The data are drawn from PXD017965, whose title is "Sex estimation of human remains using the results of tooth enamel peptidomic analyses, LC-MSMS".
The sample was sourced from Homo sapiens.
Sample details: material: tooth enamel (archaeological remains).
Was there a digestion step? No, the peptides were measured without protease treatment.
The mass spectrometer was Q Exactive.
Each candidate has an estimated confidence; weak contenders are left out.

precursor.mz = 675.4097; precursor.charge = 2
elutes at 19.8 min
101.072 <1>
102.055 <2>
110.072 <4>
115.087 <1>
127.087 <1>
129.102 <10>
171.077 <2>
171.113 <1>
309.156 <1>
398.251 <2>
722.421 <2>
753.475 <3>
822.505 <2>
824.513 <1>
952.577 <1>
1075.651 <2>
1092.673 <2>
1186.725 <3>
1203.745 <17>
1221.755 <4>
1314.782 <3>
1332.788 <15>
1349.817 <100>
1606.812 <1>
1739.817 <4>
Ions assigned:
m/z 753.475: y6
m/z 824.513: y7 +A
m/z 952.577: y8 +Q
m/z 171.113: b2 +GL
m/z 398.251: b4 +AR
m/z 1075.651: b10
m/z 1203.745: b11 +K
m/z 1186.725: b11-NH3
m/z 1349.817: p
m/z 101.072: imm(Q)
Proposed peptide: GLARQAPKPRKQ
Confidence: confident
Mass error: -0.2 ppm